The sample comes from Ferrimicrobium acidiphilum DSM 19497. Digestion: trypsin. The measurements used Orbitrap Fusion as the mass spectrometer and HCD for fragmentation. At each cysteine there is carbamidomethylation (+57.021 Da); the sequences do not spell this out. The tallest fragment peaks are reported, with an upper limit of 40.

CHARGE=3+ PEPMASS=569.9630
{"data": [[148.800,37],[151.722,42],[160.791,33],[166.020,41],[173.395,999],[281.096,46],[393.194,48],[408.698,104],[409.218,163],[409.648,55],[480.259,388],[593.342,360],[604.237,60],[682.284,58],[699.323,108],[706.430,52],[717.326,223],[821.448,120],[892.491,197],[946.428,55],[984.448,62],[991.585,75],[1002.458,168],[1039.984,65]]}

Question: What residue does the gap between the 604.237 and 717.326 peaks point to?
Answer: Here the gap is 113.089, a match for leucine or isoleucine (L/I) with its residue mass of 113.084.

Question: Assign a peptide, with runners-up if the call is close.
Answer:
* QQMDTLVAN[Deamidated]LLAAYR (99%)

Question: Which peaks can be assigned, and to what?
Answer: 409.218 y3+, 480.259 y4+, 593.342 y5+, 604.237 b5+, 699.323 b6-H2O+, 706.430 y6+, 717.326 b6+, 821.448 y7+, 892.491 y8+, 984.448 b9-H2O+, 1002.458 b9+

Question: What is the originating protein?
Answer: Neutral endopeptidase (pepO, A0A0D8FS07), residues 352 to 366.

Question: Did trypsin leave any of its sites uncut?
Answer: No missed cleavages.

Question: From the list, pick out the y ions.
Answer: y3, y4, y5, y6, y7 and y8.

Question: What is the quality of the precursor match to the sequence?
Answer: Theoretical m/z = 569.9627, thus error = +0.6 ppm.